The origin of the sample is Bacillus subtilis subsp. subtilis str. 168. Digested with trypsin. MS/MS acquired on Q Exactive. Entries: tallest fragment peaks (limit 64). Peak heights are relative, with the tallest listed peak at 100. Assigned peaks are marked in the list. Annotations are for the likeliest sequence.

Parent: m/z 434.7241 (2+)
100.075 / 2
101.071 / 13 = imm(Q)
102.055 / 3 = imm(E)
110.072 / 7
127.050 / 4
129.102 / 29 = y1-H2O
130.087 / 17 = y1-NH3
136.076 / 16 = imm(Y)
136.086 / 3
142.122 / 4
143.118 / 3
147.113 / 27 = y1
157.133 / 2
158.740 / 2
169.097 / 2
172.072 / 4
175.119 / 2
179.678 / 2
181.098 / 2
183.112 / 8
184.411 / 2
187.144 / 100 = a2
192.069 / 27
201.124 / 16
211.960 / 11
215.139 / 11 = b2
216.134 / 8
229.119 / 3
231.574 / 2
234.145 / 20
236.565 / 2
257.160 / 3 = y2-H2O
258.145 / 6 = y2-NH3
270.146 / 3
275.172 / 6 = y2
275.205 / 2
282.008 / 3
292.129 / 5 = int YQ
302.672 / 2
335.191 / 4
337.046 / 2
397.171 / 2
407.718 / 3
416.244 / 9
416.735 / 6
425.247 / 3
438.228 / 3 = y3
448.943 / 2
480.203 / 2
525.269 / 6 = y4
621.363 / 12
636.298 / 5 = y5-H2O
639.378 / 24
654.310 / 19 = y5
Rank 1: TIESYQK
Posterior probability: 0.99
Formula: C38H61N9O14 | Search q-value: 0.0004 | Protein: Uncharacterized protein YojO (yojO, O31849) | Location: 383-389 | Measured neutral mass: 867.434 Da